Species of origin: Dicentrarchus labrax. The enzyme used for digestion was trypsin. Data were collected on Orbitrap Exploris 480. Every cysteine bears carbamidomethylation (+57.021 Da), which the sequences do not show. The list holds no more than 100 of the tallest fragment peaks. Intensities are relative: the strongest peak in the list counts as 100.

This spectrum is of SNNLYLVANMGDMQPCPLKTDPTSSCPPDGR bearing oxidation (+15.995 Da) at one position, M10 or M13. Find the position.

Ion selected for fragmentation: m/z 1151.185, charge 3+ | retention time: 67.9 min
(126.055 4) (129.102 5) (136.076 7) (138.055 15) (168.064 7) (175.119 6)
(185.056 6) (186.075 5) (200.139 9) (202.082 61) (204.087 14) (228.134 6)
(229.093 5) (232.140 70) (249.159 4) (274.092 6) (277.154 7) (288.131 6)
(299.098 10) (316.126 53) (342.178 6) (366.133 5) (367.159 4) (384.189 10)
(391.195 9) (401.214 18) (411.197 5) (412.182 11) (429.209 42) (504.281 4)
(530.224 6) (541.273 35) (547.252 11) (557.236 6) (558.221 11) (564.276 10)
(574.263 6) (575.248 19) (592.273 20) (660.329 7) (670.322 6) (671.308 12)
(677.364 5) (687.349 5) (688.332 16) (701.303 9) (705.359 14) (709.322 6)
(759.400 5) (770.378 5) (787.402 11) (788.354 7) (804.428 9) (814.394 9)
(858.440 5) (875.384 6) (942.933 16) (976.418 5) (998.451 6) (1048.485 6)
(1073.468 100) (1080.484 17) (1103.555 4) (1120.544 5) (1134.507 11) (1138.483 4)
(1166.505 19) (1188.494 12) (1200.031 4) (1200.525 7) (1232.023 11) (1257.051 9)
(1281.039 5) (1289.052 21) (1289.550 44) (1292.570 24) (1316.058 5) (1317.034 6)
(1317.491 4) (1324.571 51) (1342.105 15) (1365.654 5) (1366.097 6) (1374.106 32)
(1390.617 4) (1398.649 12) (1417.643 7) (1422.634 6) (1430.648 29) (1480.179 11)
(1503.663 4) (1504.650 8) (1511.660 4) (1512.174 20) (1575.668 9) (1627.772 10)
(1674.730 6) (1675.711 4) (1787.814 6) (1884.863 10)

Putting the modification on M13 matches y19++ at 1080.484, b10 at 1120.544 and y21++ at 1166.505; putting it on M10 does not. The modification resides on M13; written in full, SNNLYLVANMGDM(ox)QPCPLKTDPTSSCPPDGR.

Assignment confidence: very strong, 99%
Interpreted peaks: 1073.468: y10, 232.140: y2, 202.082: b2, 316.126: b3, 1324.571: y24++, 1289.550: y12, 429.209: b4, 541.273: y5, 1374.106: y25++, 1430.648: y26++, 1292.570: y24-CH4SO++, 1289.052: y23++, 592.273: b5, 1512.174: y27++, 575.248: b5-NH3, 1166.505: y21++, 401.214: a4, 1080.484: y19++, 688.332: b6-NH3, 942.933: y17++, 1342.105: y25-CH4SO++, 705.359: b6, 1398.649: y26-CH4SO++, 1188.494: y11, 412.182: b4-NH3, 1232.023: y22++, 1480.179: y27-CH4SO++, 787.402: b7-NH3, 1134.507: y21-CH4SO++, 564.276: a5, 1884.863: y17, 299.098: b3-NH3, 1627.772: y15, 701.303: y6, 814.394: y15++, 804.428: b7, 200.139: internal NL-CO, 391.195: internal NLY, 1257.051: y23-CH4SO++, 1504.650: b27++, 1417.643: y13, 136.076: Y immonium, 1200.525: y22-CH4SO++ M+1, 277.154: internal LY, 228.134: internal NL, 288.131: a3, 1048.485: y19-CH4SO++, 342.178: internal NNL, 574.263: b5-H2O, 998.451: y18-NH3++, 1787.814: y16, 709.322: y13++, 875.384: y8, 175.119: y1, 185.056: b2-NH3, 1316.058: y24-NH3++, 677.364: a6, 411.197: b4-H2O, 687.349: b6-H2O, 1120.544: b10, 229.093: internal NN, 858.440: b8-NH3, 976.418: y9, 367.159: internal PPDG, 249.159: internal LY-CO, 1503.663: y27-NH3++, 504.281: internal NLYL, 1200.031: y22-CH4SO++